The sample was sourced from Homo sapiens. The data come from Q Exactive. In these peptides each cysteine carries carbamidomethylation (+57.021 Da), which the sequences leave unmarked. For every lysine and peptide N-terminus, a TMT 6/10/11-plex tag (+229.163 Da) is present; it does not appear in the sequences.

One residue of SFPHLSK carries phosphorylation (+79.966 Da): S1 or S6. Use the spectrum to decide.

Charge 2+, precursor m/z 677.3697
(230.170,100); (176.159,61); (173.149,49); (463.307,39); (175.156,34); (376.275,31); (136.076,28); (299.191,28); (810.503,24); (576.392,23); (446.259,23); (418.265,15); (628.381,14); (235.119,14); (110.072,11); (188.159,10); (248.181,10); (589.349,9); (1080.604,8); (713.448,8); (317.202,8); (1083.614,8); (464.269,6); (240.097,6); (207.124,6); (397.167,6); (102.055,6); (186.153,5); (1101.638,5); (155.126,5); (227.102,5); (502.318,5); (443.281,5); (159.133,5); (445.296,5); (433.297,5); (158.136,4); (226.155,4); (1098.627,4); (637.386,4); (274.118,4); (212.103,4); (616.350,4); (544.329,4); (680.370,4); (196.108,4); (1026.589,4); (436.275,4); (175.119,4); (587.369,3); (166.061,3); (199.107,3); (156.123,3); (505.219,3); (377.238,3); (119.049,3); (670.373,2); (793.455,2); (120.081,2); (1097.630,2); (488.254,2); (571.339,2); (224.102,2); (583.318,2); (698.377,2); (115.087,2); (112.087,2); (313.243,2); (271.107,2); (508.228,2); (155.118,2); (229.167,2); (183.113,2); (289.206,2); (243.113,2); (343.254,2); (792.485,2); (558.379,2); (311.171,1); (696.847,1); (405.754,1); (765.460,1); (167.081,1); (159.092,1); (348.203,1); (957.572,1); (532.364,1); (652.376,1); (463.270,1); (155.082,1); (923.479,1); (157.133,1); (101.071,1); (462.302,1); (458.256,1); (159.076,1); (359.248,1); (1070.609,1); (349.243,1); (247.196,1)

There is a fit between y2 at 463.307, y3 at 576.392 and y5 at 810.503 and S1, and none between y2 at 463.307, y3 at 576.392 and y5 at 810.503 and S6. S(ph)FPHLSK, modified at S1.

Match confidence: 99%
Fragment annotation:
mz,ion
376.275,y1
463.307,y2
576.392,y3
713.448,y4
810.503,y5
405.754,y5^2+
957.572,y6
397.167,b1
359.248,y1-NH3
445.296,y2-H2O
558.379,y3-H2O
792.485,y5-H2O
446.259,b2-H3PO4
680.370,b4-H3PO4
793.455,b5-H3PO4
628.381,prec-H3PO4^2+
348.203,PHL internal
110.072,H immonium
120.081,F immonium
230.170,whole tag